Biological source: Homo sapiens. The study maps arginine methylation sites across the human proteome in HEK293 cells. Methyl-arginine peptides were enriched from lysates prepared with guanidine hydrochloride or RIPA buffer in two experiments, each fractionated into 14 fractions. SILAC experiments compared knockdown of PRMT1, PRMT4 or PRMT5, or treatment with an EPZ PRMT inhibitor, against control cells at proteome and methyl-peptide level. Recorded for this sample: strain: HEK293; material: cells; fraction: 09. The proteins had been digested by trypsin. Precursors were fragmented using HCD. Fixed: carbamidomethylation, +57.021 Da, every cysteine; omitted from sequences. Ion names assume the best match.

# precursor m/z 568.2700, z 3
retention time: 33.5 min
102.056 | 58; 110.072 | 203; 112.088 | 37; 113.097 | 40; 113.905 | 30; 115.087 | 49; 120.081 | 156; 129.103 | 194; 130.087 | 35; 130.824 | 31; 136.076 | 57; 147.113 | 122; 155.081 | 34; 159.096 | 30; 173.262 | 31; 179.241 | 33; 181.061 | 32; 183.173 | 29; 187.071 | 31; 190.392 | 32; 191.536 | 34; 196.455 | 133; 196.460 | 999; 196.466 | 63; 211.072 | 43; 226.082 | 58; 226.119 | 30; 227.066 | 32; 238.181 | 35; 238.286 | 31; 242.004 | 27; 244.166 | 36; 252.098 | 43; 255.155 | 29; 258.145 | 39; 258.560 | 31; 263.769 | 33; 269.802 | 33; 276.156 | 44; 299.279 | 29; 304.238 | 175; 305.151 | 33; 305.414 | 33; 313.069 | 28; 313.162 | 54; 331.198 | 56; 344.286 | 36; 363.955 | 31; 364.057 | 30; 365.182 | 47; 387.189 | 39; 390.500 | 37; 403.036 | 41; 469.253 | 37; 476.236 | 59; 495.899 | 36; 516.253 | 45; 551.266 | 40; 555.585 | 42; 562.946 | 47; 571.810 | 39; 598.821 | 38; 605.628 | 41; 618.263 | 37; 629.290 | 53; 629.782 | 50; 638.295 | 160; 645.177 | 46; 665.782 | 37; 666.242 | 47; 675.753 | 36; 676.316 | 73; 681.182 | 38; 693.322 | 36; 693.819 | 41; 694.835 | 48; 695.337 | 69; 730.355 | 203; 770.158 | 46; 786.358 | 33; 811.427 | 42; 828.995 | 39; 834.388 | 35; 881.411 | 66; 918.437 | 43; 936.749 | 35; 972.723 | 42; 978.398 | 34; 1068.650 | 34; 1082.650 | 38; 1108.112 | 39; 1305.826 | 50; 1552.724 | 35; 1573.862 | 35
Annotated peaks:
- 147.113: y1
- 276.156: y2
- 476.236: y4
- 676.316: y6
- 638.295: y11++
- 694.835: y12++
- 730.355: y13++
- 129.103: y1-H2O
- 130.087: y1-NH3
- 258.145: y2-H2O
- 387.189: y3-H2O
- 786.358: y7-H2O
- 629.290: y11-H2O++
- 629.782: y11-NH3++
- 226.082: b2-H2O
- 227.066: b2-NH3
- 881.411: b8-H2O
- 102.056: a1
- 112.088: imm(R-NH3)
- 695.337: y12++ isotope
Possible sequences:
#1 ENALDRAEQAEAEQ(+0.98)K, probability 0.99
Mods: deamidation on Q14
Formula: C68H111N21O30
Error: +4.5 ppm
Cleavages seen: 7 of 14